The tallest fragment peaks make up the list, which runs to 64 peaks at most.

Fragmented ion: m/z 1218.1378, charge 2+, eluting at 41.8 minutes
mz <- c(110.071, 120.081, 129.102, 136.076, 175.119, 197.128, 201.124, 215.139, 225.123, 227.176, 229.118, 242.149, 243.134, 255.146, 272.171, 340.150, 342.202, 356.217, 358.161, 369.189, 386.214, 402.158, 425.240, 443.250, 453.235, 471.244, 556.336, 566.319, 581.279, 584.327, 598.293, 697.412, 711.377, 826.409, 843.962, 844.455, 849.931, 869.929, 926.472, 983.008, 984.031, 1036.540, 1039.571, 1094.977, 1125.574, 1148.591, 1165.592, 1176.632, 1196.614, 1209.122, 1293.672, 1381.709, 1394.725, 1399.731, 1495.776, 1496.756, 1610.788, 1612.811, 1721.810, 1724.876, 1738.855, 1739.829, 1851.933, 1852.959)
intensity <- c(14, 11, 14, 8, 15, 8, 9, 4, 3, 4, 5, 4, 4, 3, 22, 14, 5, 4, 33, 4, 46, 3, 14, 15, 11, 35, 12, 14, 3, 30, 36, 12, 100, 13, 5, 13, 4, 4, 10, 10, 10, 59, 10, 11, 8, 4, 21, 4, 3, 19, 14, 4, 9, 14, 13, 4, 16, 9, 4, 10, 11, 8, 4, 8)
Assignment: ELDILLQDTTKEPLDLPDNPR, 99%
Mass error: +0.8 ppm
Explained intensity: 81%
Protein: Charged multivesicular body protein 7 (CHMP7, Q8WUX9)
Measured neutral mass: 2434.261 Da
Residues the ladder does not order: E1-L2, P13-L14, P17-D18
Marked peaks: 711.377: y6, 1036.540: y9, 386.214: y3, 598.293: y5, 471.244: b4, 358.161: b3, 584.327: b5, 272.171: y2, 1165.592: y10, 1209.122: precursor-18^2, 1610.788: y14, 443.250: a4, 175.119: y1, 1399.731: b12, 566.319: b5-18, 340.150: b3-18, 1293.672: y11, 1495.776: y13, 826.409: y7, 697.412: b6, 556.336: a5, 1738.855: y15, 453.235: b4-18, 1039.571: y18^2, 983.008: y17^2, 1724.876: b15, 926.472: y16^2, 1394.725: y12, 201.124: int. LD-28, 1125.574: b10-17, 342.202: int. LDI, 229.118: int. LD, 215.139: a2, 242.149: int. LQ, 1721.810: y15-17, 369.189: y3-17, 1851.933: y16, 243.134: b2, 1381.709: b12-18, 869.929: y15^2, 227.176: int. IL, 225.123: b2-18, 255.146: y2-17

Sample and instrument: Organism: Homo sapiens. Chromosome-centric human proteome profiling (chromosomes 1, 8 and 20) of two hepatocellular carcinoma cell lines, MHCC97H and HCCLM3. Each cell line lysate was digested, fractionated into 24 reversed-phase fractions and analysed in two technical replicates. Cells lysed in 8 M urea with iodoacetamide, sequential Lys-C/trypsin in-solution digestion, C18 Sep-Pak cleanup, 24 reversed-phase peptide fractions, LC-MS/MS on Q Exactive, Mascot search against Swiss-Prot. Sample conditions: run type: fraction series; strain: MHCC97H; material: cells; health: hepatocellular carcinoma; method: Q Exactive, data-dependent LC-MS/MS. The data were collected using HCD fragmentation.